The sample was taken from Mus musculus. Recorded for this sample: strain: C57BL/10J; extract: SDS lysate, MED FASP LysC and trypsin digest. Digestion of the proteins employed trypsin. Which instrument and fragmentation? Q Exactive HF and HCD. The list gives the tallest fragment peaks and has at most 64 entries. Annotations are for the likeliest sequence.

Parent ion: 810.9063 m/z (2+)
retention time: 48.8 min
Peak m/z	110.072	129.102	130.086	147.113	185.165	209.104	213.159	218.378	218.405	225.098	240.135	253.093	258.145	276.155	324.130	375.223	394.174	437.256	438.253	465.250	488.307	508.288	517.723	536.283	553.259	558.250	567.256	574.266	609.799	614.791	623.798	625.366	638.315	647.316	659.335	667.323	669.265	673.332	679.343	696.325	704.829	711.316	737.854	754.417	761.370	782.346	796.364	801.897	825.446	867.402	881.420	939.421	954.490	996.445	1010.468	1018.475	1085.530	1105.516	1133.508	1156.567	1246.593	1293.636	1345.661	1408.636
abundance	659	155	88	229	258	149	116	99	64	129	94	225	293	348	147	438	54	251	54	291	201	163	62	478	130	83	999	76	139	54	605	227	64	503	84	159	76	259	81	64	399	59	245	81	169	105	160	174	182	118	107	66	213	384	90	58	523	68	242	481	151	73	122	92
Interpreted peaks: 147.113 y(1)+ | 276.155 y(2)+ | 375.223 y(3)+ | 488.307 y(4)+ | 625.366 y(5)+ | 754.417 y(6)+ | 825.446 y(7)+ | 954.490 y(8)+ | 1085.530 y(9)+ | 1156.567 y(10)+ | 1293.636 y(11)+ | 647.316 y(11)++ | 704.829 y(12)++ | 761.370 y(13)++ | 213.159 b(2)+ | 465.250 b(4)+ | 536.283 b(5)+ | 667.323 b(6)+ | 796.364 b(7)+ | 867.402 b(8)+ | 996.445 b(9)+ | 1133.508 b(10)+ | 567.256 b(10)++ | 1246.593 b(11)+ | 623.798 b(11)++ | 1345.661 b(12)+ | 673.332 b(12)++ | 737.854 b(13)++ | 129.102 y(1)-H2O+ | 130.086 y(1)-NH3+ | 258.145 y(2)-H2O+ | 638.315 y(11)-H2O++ | 558.250 b(10)-H2O++ | 614.791 b(11)-H2O++ | 185.165 a(2)+ | 508.288 a(5)+ | 1105.516 a(10)+ | 801.897 precursor-H2O++ | 209.104 internal-HA | 225.098 internal-DH-CO | 253.093 internal-DH | 324.130 internal-DHA | 110.072 imm(H)
Peptide call: VLDHAMEAEHLVEK [99%]
Modifications: none
Formula: C70H113N19O23S
Monoisotopic mass: 1619.7977 Da
Bond coverage: 13 of 13
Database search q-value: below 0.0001
Protein match: Spectrin beta chain (Sptbn2, Q68FG2)
Position in protein: 296-309
Observed mass: 1619.798 Da